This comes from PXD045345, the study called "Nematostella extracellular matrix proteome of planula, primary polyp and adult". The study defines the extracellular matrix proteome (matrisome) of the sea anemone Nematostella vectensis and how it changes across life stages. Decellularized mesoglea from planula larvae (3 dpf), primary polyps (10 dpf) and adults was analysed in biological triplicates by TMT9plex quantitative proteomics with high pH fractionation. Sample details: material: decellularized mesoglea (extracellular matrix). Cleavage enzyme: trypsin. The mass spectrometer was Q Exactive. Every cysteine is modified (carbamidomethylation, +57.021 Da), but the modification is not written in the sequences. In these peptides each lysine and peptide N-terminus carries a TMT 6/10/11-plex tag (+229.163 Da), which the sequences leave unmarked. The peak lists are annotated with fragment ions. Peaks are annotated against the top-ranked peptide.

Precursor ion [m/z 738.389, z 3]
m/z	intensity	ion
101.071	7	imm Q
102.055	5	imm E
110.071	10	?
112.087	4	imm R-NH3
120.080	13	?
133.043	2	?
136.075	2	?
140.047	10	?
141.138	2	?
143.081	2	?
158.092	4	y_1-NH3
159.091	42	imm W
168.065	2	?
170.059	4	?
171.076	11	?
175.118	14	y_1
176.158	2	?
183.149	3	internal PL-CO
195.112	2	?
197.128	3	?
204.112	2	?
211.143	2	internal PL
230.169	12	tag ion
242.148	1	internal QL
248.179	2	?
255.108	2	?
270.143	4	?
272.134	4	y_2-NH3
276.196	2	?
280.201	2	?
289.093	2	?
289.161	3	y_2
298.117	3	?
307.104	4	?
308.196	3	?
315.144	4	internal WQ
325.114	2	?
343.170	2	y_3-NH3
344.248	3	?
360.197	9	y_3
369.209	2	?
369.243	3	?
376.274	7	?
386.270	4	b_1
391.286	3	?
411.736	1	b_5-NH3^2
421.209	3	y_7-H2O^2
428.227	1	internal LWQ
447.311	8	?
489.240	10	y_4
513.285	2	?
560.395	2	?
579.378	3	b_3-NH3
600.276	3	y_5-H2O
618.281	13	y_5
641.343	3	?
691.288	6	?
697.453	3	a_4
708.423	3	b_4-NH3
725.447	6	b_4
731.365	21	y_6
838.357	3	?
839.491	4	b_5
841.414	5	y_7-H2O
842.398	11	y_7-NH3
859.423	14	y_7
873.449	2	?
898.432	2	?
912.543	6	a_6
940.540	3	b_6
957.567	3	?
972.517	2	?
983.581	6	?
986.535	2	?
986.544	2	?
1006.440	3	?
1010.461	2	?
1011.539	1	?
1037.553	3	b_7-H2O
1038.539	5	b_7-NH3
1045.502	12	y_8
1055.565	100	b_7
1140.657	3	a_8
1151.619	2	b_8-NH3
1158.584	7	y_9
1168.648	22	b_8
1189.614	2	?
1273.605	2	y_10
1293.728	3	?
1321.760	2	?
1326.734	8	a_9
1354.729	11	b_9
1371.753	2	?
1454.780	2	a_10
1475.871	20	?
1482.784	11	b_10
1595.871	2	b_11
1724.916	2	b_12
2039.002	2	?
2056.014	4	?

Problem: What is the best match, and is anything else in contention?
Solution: RPLENTDLWQLEEANR, probability 99%

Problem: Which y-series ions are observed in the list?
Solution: y1, y2, y3, y4, y5, y6, y7, y8, y9 and y10.

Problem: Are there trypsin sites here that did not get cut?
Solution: None.

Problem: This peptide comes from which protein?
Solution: Multidrug resistance-associated protein 1-like (NEMVEDRAFT_v1g216377, A7SRM9), residues 154 to 169.

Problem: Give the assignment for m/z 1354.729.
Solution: It is b_9 at m/z 1354.729: the first 9 residues (RPLENTDLW), charge 1+.